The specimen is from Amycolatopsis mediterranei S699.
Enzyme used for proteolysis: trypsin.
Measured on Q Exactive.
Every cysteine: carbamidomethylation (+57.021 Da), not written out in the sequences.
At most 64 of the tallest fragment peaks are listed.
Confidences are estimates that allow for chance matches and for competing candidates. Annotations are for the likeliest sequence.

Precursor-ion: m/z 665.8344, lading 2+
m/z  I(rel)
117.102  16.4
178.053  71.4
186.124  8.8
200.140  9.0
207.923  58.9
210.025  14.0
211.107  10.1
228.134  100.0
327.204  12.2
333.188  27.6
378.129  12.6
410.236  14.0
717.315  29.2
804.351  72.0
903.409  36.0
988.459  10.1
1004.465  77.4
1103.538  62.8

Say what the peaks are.
333.188 y3
717.315 y7
804.351 y8
903.409 y9
1004.465 y10
1103.538 y11
228.134 b2
327.204 b3
211.107 b2-17
410.236 b4-18
200.140 a2

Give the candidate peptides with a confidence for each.
VQVTVSGPDDGTR (0.99)

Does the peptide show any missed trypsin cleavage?
Zero.